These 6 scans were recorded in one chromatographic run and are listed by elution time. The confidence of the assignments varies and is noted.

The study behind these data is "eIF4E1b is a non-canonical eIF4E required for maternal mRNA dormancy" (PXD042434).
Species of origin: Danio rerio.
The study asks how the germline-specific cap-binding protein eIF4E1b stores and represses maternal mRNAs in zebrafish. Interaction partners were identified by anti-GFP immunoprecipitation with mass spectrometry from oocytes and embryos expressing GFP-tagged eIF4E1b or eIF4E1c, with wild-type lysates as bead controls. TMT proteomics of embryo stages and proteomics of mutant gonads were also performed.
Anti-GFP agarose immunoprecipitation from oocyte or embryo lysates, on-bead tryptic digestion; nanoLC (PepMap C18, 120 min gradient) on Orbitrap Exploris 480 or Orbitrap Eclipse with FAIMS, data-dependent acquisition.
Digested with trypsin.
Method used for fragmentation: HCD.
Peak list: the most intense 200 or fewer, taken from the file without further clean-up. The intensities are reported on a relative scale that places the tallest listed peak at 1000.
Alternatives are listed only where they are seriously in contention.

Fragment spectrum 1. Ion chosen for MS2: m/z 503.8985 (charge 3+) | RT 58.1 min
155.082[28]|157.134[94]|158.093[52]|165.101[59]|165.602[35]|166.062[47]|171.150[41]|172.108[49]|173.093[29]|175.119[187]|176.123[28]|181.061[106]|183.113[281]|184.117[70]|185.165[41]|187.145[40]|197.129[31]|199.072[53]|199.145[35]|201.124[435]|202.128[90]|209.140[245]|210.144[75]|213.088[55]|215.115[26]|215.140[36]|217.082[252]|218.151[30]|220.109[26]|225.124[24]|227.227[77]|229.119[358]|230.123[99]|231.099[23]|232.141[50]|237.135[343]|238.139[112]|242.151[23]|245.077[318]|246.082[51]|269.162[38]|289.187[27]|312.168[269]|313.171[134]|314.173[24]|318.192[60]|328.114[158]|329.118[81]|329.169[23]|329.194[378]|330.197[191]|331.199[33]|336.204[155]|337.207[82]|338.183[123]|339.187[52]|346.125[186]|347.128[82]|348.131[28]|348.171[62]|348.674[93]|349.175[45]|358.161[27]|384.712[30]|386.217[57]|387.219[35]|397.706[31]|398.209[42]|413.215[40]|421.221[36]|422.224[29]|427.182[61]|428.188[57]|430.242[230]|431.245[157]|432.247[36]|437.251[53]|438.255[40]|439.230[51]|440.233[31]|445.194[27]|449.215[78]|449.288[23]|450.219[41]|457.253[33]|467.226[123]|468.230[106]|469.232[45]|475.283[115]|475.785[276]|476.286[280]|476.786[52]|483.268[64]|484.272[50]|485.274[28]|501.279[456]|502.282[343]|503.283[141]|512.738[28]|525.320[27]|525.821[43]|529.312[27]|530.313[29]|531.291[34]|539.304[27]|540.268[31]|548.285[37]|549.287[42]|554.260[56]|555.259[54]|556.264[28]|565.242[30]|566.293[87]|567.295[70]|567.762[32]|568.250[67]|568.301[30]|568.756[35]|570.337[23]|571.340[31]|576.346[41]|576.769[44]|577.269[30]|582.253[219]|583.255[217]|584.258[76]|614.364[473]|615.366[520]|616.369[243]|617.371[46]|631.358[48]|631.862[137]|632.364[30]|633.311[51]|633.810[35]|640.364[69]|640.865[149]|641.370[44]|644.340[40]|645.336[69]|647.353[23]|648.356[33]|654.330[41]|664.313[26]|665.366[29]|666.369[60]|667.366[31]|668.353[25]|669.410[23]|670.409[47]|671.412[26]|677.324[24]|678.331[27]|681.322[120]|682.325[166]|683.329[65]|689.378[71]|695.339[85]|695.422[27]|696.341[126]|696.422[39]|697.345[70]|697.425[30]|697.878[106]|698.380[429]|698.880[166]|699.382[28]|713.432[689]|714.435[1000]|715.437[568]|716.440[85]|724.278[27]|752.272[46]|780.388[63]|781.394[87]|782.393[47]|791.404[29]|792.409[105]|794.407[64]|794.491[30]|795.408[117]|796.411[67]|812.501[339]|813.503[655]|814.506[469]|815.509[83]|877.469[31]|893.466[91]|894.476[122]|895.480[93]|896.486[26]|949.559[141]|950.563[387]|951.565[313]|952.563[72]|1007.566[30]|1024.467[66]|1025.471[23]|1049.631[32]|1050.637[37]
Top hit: DELQDEINNQAAK with a sodium ion in place of a proton (+21.982 Da) (unlocalised)
Estimated probability: 30%
Ion assignments:
y2+: 218.151
y3+: 289.187
y5+: 531.291
y6+: 645.336
y9+: 1024.467
y9++: 512.738
y10++: 576.769
y11++: 633.311
b2+: 245.077
b3+: 358.161
b6+: 752.272
y2-NH3+: 201.124
y10-H2O++: 567.762
y10-NH3++: 568.250
a2+: 217.082
a6+: 724.278
y2-NH3+ 13C: 202.128
b2+ 13C: 246.082
y10-NH3++ 13C: 568.756
y10++ 13C: 577.269
y11++ 13C: 633.810
y9+ 13C: 1025.471

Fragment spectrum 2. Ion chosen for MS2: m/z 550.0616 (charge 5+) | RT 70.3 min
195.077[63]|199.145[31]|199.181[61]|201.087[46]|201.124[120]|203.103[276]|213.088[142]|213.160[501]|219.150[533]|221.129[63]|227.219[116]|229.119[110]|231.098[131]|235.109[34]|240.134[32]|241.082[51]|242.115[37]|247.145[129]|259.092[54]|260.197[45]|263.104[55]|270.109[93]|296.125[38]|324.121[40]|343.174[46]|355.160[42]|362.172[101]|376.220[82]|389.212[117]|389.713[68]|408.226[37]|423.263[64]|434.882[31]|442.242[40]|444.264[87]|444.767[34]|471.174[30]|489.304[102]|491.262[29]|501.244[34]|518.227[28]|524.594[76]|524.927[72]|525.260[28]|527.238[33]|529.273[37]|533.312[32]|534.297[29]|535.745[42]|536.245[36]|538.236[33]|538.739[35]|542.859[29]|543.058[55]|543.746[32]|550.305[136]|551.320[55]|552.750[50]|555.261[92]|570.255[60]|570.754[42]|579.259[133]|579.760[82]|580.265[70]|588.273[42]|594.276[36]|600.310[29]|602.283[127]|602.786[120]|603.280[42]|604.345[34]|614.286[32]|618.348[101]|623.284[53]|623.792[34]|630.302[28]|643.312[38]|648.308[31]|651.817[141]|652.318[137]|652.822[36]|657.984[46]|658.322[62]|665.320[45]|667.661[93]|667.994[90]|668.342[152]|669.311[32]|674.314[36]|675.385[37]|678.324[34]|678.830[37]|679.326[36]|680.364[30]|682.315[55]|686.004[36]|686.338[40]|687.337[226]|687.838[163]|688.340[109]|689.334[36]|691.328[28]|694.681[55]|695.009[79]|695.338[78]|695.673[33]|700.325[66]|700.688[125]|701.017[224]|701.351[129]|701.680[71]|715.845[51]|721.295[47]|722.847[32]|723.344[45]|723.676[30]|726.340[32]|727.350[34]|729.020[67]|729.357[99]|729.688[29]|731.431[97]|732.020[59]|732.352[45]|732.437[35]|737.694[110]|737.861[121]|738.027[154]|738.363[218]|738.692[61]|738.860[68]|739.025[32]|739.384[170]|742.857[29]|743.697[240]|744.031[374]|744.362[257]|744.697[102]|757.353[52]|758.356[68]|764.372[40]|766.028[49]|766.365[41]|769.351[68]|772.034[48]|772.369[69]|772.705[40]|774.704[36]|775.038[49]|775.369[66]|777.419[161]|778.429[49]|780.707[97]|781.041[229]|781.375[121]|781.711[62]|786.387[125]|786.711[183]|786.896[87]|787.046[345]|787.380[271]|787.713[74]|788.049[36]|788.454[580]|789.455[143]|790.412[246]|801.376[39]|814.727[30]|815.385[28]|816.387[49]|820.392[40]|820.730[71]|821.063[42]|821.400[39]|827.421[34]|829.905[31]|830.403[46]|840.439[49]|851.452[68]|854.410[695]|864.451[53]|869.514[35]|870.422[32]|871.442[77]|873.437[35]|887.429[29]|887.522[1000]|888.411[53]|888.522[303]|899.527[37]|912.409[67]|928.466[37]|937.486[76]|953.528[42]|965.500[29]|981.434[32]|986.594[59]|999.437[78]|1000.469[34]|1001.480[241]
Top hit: unknown

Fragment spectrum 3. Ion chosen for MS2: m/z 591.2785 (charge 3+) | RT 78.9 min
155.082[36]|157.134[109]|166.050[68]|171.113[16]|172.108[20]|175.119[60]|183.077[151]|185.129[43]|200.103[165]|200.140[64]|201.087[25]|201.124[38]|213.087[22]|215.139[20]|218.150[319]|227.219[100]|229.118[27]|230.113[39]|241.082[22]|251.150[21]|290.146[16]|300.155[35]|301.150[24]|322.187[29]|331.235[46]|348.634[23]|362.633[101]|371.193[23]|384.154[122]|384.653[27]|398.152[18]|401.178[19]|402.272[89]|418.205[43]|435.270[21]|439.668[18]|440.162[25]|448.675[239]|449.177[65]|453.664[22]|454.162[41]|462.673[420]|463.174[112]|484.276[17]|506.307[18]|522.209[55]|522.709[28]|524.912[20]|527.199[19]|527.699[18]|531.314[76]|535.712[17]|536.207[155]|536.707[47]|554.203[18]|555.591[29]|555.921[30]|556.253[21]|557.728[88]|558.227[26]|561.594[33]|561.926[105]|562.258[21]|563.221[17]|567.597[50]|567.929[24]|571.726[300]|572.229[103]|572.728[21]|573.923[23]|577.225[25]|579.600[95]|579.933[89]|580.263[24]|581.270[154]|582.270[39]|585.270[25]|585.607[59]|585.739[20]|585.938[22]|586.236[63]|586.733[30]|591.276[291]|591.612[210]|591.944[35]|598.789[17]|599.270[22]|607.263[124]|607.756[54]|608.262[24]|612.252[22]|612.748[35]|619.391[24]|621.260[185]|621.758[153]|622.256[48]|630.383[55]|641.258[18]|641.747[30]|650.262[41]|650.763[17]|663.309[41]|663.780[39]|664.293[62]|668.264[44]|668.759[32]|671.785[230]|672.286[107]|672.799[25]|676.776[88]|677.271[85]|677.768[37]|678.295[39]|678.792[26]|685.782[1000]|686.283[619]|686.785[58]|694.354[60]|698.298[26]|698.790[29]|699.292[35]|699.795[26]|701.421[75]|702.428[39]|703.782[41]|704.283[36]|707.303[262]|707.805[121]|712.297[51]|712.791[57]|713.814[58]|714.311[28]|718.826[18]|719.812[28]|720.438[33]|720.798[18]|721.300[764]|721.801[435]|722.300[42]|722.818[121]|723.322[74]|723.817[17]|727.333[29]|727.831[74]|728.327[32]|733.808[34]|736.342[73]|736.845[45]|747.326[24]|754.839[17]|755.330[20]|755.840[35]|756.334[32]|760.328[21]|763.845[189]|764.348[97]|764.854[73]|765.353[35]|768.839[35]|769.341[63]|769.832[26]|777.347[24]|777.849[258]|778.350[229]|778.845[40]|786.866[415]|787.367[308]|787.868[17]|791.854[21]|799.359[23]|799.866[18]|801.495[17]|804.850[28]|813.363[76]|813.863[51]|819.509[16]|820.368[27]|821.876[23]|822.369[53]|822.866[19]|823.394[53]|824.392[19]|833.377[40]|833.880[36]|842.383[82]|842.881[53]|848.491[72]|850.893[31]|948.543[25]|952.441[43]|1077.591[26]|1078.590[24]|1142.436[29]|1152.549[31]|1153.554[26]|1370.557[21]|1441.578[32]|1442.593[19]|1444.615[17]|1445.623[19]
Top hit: AQTQEQAEFAVEALAK and a calcium ion in place of two protons (+37.947 Da), position not fixed by the fragments
Estimated probability: 90%
Ion assignments:
y2+: 218.150
y3+: 331.235
y4+: 402.272
y5+: 531.314
y6+: 630.383
y7+: 701.421
y8+: 848.491
y13++: 736.342
y14++: 786.866
y14+++: 524.912
y15++: 850.893
y15+++: 567.597
b2+: 200.103
b3+: 301.150
b10+: 1142.436
b12+: 1370.557
y2-H2O+: 200.140
y2-NH3+: 201.124
y12-H2O++: 663.309
y13-H2O++: 727.333
y13-NH3++: 727.831
y15-NH3++: 842.383
b2-NH3+: 183.077
a2+: 172.108
parent-H2O+++: 585.270
parent-NH3+++: 585.607
parent+++: 591.276
internal AVE: 300.155
internal AVEA: 371.193
y15+++ 13C: 567.929
parent-NH3+++ 13C: 585.938
parent+++ 13C: 591.612
parent+++ 13C2: 591.944
y7+ 13C: 702.428
y13-NH3++ 13C: 728.327
y13++ 13C: 736.845
y14++ 13C: 787.367
y14++ 13C2: 787.868
y15-NH3++ 13C: 842.881

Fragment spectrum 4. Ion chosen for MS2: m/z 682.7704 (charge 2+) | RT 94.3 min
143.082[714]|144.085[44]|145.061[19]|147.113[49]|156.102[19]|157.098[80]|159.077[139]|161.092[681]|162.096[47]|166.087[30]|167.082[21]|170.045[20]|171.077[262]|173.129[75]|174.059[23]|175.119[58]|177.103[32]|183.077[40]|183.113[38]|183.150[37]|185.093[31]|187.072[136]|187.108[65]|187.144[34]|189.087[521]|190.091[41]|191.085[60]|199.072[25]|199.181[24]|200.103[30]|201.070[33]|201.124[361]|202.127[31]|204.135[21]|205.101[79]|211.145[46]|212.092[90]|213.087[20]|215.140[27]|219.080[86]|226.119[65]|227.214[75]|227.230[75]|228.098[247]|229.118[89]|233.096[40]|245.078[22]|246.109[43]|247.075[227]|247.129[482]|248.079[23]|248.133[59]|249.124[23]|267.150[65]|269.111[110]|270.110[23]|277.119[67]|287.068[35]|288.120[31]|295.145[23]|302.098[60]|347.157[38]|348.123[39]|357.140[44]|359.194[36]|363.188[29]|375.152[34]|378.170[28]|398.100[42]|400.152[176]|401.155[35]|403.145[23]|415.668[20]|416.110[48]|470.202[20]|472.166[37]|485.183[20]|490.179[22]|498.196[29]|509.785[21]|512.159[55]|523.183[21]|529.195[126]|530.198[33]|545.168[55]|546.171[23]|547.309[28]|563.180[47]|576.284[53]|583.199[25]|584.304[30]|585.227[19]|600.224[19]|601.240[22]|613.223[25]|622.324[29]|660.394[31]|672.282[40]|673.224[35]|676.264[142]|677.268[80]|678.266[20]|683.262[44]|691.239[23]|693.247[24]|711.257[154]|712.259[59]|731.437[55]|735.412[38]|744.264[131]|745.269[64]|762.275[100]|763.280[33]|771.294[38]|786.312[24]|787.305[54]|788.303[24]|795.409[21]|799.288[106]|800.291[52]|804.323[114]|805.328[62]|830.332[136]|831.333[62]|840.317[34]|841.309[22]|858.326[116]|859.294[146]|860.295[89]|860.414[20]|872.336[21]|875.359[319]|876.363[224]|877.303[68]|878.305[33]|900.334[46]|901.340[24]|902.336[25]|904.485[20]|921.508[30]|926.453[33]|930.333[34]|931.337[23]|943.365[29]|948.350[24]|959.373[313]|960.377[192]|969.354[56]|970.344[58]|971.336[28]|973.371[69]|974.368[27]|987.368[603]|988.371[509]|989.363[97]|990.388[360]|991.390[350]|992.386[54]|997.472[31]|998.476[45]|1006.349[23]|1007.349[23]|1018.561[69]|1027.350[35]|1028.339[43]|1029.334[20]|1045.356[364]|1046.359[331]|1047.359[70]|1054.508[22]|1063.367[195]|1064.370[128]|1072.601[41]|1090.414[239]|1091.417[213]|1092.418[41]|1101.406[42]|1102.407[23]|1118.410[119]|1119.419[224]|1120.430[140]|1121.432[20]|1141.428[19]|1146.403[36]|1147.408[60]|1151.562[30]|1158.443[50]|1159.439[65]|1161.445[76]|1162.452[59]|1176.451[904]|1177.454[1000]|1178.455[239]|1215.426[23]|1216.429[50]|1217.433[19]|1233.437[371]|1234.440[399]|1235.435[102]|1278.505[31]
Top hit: STGEDAQFEMDI with a sodium ion in place of a proton (+21.982 Da); the site is not settled
Estimated probability: 90%
Source protein: Eukaryotic translation initiation factor 4E-binding protein 1 (eif4ebp1, Q6PFS8)
Ion assignments:
y2+: 247.129
y3+: 378.170
y4+: 529.195
y5+: 676.264
y6+: 804.323
y7+: 875.359
y8+: 990.388
y10+: 1176.451
b2+: 189.087
b3+: 246.109
b4+: 375.152
b5+: 490.179
b9+: 987.368
b10+: 1118.410
b11+: 1233.437
y2-H2O+: 229.118
y6-H2O+: 786.312
y7-NH3+: 858.326
y10-H2O+: 1158.443
b2-H2O+: 171.077
b3-H2O+: 228.098
b4-H2O+: 357.140
b5-H2O+: 472.166
b9-H2O+: 969.354
b9-NH3+: 970.344
b11-H2O+: 1215.426
a2+: 161.092
a4+: 347.157
a9+: 959.373
a10+: 1090.414
internal TG: 159.077
internal GE: 187.072
internal AQ: 200.103
internal MD-CO: 219.080
internal ED: 245.078
internal MD: 247.075
internal TGE-H2O: 270.110
internal TGE: 288.120
internal GED: 302.098
internal E[Cation:Na]MD: 398.100
internal TGED: 403.145
internal AQFE[Cation:Na]: 498.196
internal FE[Cation:Na]MD: 545.168
a2+ 13C: 162.096
b2+ 13C: 190.091
internal MD 13C: 248.079
y2+ 13C: 248.133
y4+ 13C: 530.198
internal FE[Cation:Na]MD 13C: 546.171
y5+ 13C: 677.268
y5+ 13C2: 678.266
y6+ 13C: 805.328
y7+ 13C: 876.363
a9+ 13C: 960.377
b9+ 13C: 988.371
y8+ 13C: 991.390
y8+ 13C2: 992.386
a10+ 13C: 1091.417
a10+ 13C2: 1092.418
y10-H2O+ 13C: 1159.439
y10+ 13C: 1177.454
y10+ 13C2: 1178.455
b11+ 13C: 1234.440
b11+ 13C2: 1235.435

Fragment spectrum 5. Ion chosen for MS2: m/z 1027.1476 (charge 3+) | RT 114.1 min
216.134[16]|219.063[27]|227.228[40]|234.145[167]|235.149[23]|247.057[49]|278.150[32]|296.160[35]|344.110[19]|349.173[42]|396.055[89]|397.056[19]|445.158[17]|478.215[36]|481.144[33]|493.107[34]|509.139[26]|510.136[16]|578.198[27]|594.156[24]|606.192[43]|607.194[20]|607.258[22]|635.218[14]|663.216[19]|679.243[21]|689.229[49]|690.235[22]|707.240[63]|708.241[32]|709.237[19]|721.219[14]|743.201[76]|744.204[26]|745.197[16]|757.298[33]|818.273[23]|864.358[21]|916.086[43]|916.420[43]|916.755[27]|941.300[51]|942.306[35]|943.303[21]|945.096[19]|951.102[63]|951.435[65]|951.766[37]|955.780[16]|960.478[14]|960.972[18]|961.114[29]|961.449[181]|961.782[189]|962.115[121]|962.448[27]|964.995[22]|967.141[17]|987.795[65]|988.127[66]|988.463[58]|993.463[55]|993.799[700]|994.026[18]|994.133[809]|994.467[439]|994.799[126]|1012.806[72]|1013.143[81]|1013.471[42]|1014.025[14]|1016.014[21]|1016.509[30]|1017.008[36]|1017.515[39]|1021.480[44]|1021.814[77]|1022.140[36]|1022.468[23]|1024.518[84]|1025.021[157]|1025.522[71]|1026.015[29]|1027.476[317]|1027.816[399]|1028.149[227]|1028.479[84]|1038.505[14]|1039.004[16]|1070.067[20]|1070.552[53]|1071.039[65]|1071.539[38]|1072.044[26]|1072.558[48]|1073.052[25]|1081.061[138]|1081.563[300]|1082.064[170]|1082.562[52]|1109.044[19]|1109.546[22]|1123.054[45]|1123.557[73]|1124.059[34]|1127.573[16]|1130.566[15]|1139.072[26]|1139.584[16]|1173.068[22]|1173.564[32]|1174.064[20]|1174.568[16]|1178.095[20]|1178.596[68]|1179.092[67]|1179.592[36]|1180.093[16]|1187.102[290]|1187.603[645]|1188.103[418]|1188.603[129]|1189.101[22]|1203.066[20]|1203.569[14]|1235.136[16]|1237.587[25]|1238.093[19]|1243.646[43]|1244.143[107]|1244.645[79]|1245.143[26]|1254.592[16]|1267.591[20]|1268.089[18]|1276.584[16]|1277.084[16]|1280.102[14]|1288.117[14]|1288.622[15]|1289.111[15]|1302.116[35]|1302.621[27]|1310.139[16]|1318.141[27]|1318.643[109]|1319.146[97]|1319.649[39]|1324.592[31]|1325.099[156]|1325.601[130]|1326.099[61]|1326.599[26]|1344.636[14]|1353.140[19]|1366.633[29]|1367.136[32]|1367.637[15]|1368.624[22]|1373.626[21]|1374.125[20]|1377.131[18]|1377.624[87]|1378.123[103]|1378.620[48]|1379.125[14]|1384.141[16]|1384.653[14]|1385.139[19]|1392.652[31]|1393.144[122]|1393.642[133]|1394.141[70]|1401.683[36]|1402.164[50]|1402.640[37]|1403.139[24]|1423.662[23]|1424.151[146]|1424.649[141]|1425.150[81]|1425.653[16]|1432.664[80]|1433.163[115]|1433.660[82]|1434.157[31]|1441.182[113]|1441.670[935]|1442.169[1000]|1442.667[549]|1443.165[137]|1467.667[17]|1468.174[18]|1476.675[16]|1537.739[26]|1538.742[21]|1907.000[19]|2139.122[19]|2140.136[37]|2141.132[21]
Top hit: TPPC[Methylthio]C[Methylthio]LPDIPGVTRPSLQIIEQEEDSK, carrying a sodium ion in place of a proton (+21.982 Da) at an undetermined site
Estimated probability: 40%
Ion assignments:
y2+: 234.145
y3+: 349.173
y4+: 478.215
y5+: 607.258
y7+: 864.358
y17++: 964.995
y19+: 2139.122
y19++: 1070.067
y21++: 1187.102
y22++: 1243.646
y23++: 1318.141
y24++: 1392.652
y25++: 1441.182
y25+++: 961.114
y26+++: 993.463
b3+: 296.160
b4+: 445.158
b5+: 594.156
b6+: 707.240
b8+: 941.300
b21++: 1173.068
b25++: 1423.662
y2-H2O+: 216.134
y12-NH3+: 1401.683
y21-H2O++: 1178.095
y21-NH3++: 1178.596
y22-NH3++: 1235.136
y24-NH3++: 1384.141
y25-NH3++: 1432.664
b3-H2O+: 278.150
b6-H2O+: 689.229
a6+: 679.243
parent-NH3+++: 1021.480
internal PPC[+45.9877]: 344.110
internal PC[+45.9877]C[+45.9877]: 396.055
internal PPC[+45.9877]C[+45.9877]: 493.107
internal PC[+45.9877]C[+45.9877]L: 509.139
internal PPC[+45.9877]C[+45.9877]L: 606.192
internal PC[+45.9877]C[+45.9877]LPD[+21.9819]: 743.201
y2+ 13C: 235.149
internal PC[+45.9877]C[+45.9877] 13C: 397.056
internal PPC[+45.9877]C[+45.9877]L 13C: 607.194
b6-H2O+ 13C: 690.235
b6+ 13C: 708.241
internal PC[+45.9877]C[+45.9877]LPD[+21.9819] 13C: 744.204
b8+ 13C: 942.306
b8+ 13C2: 943.303
parent-NH3+++ 13C: 1021.814
parent-NH3+++ 13C2: 1022.140
parent-NH3+++ 13C3: 1022.468
b21++ 13C: 1173.564
b21++ 13C2: 1174.064
b21++ 13C3: 1174.568
y21-NH3++ 13C: 1179.092
y21-NH3++ 13C2: 1179.592
y21-NH3++ 13C3: 1180.093
y21++ 13C: 1187.603
y21++ 13C2: 1188.103
y21++ 13C3: 1188.603
y22++ 13C: 1244.143
y22++ 13C2: 1244.645
y22++ 13C3: 1245.143
y24-NH3++ 13C: 1384.653
y25-NH3++ 13C: 1433.163
y25-NH3++ 13C2: 1433.660
y25-NH3++ 13C3: 1434.157
y19+ 13C: 2140.136
y19+ 13C2: 2141.132

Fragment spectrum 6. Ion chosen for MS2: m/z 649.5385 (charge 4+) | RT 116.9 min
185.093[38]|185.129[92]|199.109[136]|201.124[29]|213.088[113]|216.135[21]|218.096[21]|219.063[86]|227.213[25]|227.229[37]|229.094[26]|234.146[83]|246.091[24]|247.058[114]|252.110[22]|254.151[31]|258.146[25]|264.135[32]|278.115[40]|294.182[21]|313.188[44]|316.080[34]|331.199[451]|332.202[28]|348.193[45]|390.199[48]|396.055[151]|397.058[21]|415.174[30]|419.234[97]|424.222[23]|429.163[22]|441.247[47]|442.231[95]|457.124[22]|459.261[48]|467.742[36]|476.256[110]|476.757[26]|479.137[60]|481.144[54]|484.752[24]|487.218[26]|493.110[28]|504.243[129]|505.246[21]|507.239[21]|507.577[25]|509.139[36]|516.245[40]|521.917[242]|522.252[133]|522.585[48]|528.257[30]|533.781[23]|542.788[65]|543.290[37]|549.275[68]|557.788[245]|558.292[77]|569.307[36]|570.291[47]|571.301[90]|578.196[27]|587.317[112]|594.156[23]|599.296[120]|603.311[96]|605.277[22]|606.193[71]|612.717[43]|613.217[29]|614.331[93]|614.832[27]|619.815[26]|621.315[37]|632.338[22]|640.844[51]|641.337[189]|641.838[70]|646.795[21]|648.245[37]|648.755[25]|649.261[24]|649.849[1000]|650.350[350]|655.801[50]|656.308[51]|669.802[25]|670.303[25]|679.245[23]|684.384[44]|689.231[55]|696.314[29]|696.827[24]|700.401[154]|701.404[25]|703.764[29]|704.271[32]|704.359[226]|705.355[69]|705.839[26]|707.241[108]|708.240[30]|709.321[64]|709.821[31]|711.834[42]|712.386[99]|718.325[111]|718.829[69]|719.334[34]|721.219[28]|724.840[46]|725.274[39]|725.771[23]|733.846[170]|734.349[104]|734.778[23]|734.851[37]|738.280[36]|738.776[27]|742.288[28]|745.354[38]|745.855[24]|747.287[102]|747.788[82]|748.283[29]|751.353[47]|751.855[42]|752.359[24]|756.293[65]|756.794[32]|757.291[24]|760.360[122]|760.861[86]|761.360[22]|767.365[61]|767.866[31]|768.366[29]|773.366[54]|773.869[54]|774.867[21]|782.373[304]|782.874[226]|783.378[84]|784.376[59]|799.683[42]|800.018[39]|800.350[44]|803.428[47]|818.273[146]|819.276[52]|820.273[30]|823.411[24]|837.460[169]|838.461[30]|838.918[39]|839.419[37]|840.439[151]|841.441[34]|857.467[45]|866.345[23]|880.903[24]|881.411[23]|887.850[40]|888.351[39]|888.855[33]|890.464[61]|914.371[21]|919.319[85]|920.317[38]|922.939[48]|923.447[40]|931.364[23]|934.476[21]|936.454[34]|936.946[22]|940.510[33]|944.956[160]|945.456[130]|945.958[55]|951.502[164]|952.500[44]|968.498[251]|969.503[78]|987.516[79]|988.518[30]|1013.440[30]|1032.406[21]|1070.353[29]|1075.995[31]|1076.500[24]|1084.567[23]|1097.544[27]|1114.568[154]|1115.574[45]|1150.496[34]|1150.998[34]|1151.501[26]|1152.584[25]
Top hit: not identified